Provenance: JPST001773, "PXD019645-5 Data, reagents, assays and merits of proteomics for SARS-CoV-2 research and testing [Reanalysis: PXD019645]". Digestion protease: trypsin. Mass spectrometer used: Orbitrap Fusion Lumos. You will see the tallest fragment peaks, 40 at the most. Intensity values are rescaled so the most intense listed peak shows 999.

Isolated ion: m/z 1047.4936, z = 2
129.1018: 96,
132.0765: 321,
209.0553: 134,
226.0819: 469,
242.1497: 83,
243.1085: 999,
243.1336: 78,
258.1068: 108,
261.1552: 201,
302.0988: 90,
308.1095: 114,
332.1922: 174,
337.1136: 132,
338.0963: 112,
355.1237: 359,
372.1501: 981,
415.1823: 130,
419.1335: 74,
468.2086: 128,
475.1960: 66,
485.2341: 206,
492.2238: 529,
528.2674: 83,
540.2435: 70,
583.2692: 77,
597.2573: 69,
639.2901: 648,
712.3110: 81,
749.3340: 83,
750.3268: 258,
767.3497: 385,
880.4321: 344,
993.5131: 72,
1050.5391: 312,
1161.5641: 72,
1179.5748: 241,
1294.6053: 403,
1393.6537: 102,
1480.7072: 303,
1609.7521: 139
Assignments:
261.1552,y2 +NK
332.1922,y3 +A
492.2238,y4 +C[Carbamidomethyl]
639.2901,y5 +F
767.3497,y6 +Q
880.4321,y7 +L
993.5131,y8 +L
1050.5391,y9 +G
1179.5748,y10 +E
1294.6053,y11 +D
1480.7072,y13 +SV
1609.7521,y14 +E
243.1085,b2 +NQ
372.1501,b3 +E
485.2341,b4 +L
129.1018,y1-H2O
475.1960,y4-NH3
750.3268,y6-NH3
1161.5641,y10-H2O
226.0819,b2-NH3
355.1237,b3-NH3
468.2086,b4-NH3
242.1497,int LQ
243.1336,int EL
258.1068,int QE
302.0988,int DEG
415.1823,int DEGL
Sequences that fit:
- NQELESVDEGLLQFC[Carbamidomethyl]ANK (confidence 99%)
Modified residues: carbamidomethylation on C15 | Molecular formula: C88H140N24O33S | Error: -0.4 ppm | Measured neutral mass: 2092.973 Da | Stretches of unproven order: N1-Q2, S6-V7, N17-K18